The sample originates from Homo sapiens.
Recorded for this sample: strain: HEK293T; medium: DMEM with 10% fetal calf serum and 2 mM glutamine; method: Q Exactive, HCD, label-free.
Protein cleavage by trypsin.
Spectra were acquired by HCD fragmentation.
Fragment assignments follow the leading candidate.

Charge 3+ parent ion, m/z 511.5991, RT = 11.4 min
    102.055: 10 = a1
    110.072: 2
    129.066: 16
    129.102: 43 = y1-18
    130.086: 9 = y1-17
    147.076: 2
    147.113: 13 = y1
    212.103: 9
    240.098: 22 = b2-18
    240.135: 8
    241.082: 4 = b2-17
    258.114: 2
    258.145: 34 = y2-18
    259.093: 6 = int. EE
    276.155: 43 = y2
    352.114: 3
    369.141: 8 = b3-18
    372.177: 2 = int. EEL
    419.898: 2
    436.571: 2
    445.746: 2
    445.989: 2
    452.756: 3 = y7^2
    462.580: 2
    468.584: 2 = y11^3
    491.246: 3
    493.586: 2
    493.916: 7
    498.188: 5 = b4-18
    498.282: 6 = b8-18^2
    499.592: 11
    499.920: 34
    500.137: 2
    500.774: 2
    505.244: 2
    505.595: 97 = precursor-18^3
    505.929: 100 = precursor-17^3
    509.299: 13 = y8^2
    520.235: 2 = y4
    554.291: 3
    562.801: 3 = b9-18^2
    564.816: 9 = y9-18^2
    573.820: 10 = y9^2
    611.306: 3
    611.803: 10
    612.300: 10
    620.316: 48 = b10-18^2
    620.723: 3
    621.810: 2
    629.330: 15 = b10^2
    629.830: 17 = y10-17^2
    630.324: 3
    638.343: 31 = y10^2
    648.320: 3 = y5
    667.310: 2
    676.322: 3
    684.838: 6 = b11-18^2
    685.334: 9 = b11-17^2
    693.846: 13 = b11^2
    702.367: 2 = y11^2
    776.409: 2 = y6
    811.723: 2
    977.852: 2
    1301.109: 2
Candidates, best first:
- EQEELKKKEDEK: 99%
PTMs: none
Molecular formula: C64H109N17O26
Calculated monoisotopic mass: 1531.7730 Da
Precursor mass error: +1.6 ppm
Bond coverage: 10 of 11
Protein's organism: Homo sapiens
Neutral mass: 1531.775 Da
Residues the ladder does not order: E9-D10